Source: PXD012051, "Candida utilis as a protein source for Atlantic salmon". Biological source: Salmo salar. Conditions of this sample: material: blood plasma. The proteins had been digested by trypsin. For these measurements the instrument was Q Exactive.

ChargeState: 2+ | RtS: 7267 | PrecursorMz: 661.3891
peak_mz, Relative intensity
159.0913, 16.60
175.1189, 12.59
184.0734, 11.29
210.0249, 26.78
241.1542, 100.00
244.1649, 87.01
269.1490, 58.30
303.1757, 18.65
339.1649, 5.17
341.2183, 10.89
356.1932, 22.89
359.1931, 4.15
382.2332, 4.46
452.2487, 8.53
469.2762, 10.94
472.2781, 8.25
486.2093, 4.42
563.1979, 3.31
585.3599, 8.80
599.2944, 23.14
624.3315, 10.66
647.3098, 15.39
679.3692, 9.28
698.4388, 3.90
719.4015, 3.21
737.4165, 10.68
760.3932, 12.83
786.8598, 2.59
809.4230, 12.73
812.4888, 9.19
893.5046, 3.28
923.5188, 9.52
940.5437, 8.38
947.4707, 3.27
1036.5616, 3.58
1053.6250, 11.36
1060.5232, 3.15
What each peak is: y2 = 244.1649 | y3 = 359.1931 | y4 = 472.2781 | y5 = 585.3599 | y6 = 698.4388 | y7 = 812.4888 | y8 = 940.5437 | y9 = 1053.6250 | b2 = 269.1490 | b3 = 382.2332 | b5 = 624.3315 | b6 = 737.4165 | y8-NH3 = 923.5188 | b6-H2O = 719.4015 | a2 = 241.1542 | int(NLI) = 341.2183 | int(LQN) = 356.1932 | int(LLQN) = 469.2762
Candidate: (+26)-ELLQNLILDPK 0.90
PTMs: an acetaldehyde adduct on the N-terminus; Matched intensity: 66%; Cleavages seen: 8 of 10; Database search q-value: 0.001; Source protein: Protein LEG1 homolog (LOC106607754, A0A1S3S853); Species: Salmo salar; Measured neutral mass: 1320.764 Da; Residues whose order the peaks leave open: E1-L2, P10-K11